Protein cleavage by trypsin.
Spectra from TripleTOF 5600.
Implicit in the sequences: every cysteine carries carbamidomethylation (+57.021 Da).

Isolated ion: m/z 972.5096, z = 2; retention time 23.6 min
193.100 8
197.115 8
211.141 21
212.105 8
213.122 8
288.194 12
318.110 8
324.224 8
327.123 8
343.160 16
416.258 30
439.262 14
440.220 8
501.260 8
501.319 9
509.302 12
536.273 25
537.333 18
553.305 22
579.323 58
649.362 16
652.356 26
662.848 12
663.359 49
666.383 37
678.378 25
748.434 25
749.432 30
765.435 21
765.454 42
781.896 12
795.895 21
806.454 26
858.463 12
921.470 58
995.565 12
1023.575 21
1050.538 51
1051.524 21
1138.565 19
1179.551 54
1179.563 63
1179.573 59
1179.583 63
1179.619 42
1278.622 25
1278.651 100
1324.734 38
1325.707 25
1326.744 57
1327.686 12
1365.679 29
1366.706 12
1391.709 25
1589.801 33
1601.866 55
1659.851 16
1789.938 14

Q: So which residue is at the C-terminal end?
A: Residue: arginine (R).

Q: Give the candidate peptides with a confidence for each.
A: IDNPLLVEEDGAVYQLR
P(correct): 0.99

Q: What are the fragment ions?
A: y3 (416.258) | y4 (579.323) | y6 (749.432) | y7 (806.454) | y8 (921.470) | y9 (1050.538) | y10 (1179.563) | y11 (1278.622) | y12 (1391.709) | y14 (1601.866) | y15²⁺ (858.463) | b3 (343.160) | b4 (440.220) | b5 (553.305) | b6 (666.383) | b7 (765.454) | b10 (1138.565) | b13 (1365.679) | b5-NH3 (536.273) | b6-NH3 (649.362) | b7-NH3 (748.434) | int. NP (212.105)

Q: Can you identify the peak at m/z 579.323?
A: m/z 579.323 corresponds to y4, i.e. the last 4 residues (YQLR), charge 1+.

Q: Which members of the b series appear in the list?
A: b3, b4, b5, b6, b7, b10 and b13.

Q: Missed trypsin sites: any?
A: Count: 0.